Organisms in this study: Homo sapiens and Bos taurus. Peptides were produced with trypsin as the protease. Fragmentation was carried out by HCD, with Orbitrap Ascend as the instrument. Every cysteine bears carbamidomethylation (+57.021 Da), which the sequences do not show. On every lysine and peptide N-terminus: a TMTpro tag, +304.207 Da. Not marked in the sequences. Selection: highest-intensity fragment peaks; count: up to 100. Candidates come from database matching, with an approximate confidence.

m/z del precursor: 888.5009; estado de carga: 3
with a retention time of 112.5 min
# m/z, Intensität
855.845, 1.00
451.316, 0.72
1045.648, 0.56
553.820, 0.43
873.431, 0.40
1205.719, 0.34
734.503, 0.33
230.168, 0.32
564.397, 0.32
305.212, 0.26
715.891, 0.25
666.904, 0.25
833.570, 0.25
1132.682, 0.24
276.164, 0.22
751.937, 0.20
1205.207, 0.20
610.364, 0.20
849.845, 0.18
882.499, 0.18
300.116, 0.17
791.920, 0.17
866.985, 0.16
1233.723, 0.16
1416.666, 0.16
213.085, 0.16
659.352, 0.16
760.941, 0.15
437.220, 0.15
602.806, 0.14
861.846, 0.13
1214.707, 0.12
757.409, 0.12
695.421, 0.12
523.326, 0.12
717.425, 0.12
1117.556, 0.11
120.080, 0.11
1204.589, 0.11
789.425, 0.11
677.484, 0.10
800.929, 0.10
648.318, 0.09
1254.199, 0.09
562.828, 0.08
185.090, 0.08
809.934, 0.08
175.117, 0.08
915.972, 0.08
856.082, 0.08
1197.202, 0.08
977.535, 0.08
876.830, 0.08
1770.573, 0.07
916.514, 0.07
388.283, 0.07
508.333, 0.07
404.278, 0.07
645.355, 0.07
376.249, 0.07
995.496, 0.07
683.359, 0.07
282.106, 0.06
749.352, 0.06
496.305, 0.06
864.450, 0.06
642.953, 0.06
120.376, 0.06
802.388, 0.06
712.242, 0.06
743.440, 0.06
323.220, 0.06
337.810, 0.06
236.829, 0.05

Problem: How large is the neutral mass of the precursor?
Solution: The expression (m/z − 1.00728) × 3 evaluates to 2662.481 Da.

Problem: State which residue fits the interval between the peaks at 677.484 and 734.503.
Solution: A residue mass of 57.021, that of glycine (G), matches the observed gap of 57.019.

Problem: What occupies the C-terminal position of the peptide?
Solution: K (lysine).

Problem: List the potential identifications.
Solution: AKNS(+79.97)DLLTSPDVGLLK (99%)

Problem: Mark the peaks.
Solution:
855.845: p-H3PO4^3+
451.316: y1
1045.648: y7
553.820: b5-H3PO4^2+
734.503: y4
564.397: y2
305.212: cleaved tag
715.891: b7^2+
666.904: b7-H3PO4^2+
833.570: y5
1132.682: y8
610.364: b6-H3PO4^2+
882.499: p-H2O^3+
300.116: int(SPD)
866.985: b11-H3PO4^2+
1233.723: y9
213.085: int(PD)
659.352: b6^2+
760.941: b9-H3PO4^2+
602.806: b5^2+
757.409: b8-H2O^2+
523.326: y7^2+
717.425: b8-H3PO4^2+
677.484: y3
800.929: b9-H2O^2+
185.090: int(SP)
809.934: b9^2+
915.972: b11^2+
916.514: b12-H3PO4^2+
376.249: b1
282.106: int(SPD-H2O)
496.305: b4-H3PO4^2+